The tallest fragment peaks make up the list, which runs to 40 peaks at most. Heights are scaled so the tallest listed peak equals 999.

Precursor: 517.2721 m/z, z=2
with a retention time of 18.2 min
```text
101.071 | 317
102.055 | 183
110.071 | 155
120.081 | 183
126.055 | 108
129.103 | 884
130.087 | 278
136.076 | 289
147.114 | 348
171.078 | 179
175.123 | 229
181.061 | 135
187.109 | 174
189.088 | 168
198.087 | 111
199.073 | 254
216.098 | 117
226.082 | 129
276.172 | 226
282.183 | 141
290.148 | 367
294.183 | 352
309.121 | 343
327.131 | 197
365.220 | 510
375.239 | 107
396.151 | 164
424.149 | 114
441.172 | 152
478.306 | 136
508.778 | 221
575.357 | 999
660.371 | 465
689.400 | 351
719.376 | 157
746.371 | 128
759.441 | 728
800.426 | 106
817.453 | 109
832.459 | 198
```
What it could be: {"ESQNPLAFK": "very high"}
Modifications: none
Precursor mass error: +5.4 ppm
Matched intensity: 58%
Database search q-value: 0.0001
Precursor neutral mass: 1032.530 Da
Stretches of unproven order: E1-S2
Ions assigned:
mz,ion
147.11,y1 +K
294.18,y2 +F
365.22,y3 +A
478.31,y4 +L
575.36,y5 +P
689.40,y6 +N
817.45,y7 +Q
129.10,y1-H2O
130.09,y1-NH3
276.17,y2-H2O
800.43,y7-NH3
199.07,b2-H2O
327.13,b3-H2O
441.17,b4-H2O
102.06,a1
189.09,a2
198.09,int(SQ-H2O)
216.10,int(SQ)
282.18,int(PLA)
101.07,Imm-Q
120.08,Imm-F

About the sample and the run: Source organism: Acididesulfobacillus acetoxydans. Sample conditions: strain: DSM 29876; material: cells; medium: anoxic basal medium with glycerol and yeast extract; time: mid-exponential phase; treatment: nitrate as electron acceptor (20 mM nitrate). Protein digestion was performed with trypsin. The spectra come from Orbitrap Exploris 480, and fragmentation was by HCD.